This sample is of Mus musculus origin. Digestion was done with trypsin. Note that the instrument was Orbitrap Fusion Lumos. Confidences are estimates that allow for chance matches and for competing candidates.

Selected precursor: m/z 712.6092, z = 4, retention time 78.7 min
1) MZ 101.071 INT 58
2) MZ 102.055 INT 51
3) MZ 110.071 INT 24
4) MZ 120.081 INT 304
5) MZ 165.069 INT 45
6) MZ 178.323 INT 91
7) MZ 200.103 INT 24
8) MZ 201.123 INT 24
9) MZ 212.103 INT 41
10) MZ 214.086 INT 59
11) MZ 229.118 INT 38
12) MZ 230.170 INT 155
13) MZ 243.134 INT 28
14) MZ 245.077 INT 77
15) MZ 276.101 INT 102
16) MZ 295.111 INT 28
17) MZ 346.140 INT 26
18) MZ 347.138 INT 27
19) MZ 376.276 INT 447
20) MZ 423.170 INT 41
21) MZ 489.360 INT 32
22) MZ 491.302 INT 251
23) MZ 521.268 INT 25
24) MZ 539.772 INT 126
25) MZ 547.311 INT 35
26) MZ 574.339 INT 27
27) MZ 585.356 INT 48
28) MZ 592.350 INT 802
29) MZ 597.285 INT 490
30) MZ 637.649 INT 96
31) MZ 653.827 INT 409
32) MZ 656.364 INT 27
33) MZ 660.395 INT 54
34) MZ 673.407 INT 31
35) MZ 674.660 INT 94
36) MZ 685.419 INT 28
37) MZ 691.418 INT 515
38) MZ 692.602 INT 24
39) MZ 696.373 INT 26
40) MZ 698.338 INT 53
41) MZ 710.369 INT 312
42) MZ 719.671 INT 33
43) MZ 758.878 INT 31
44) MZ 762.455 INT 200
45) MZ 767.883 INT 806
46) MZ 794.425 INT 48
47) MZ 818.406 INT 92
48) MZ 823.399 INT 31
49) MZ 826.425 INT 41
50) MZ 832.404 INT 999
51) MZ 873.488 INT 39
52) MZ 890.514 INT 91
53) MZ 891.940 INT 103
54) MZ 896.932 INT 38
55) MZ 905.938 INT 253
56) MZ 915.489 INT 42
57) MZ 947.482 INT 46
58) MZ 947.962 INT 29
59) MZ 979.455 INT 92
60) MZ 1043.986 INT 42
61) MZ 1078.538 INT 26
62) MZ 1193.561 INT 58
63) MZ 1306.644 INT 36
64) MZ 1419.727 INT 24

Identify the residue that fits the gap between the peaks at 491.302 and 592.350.
A residue mass of 101.048, that of threonine (T), matches the observed gap of 101.048.

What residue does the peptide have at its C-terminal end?
Lysine, K.

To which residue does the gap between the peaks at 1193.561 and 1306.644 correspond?
The two peaks differ by 113.083; this matches leucine or isoleucine (L/I), residue mass 113.084.

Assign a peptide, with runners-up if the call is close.
[TMT6plex]-VRGEEYDDLLDEFM[Oxidation]QAVTDK[TMT6plex]
Confidence: secure, 99%

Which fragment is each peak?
{"immonium Q": 101.071, "immonium E": 102.055, "immonium F": 120.081, "QA internal": 200.103, "VT internal": 201.123, "DL internal": 229.118, "whole tag": 230.170, "DE internal": 245.077, "M[Oxidation]Q internal": 276.101, "FM[Oxidation] internal": 295.111, "M[Oxidation]QA internal": 347.138, "y1": 376.276, "FM[Oxidation]Q internal": 423.170, "y2": 491.302, "b7++": 539.772, "y3-H2O": 574.339, "y3": 592.350, "b8++": 597.285, "b9++": 653.827, "y4-H2O": 673.407, "y4": 691.418, "b10++": 710.369, "b11-H2O++": 758.878, "y5": 762.455, "b11++": 767.883, "b12-H2O++": 823.399, "b12++": 832.404, "y6-NH3": 873.488, "y6": 890.514, "b13-H2O++": 896.932, "b13++": 905.938, "b14++": 979.455, "b7": 1078.538, "b8": 1193.561, "b9": 1306.644, "b10": 1419.727}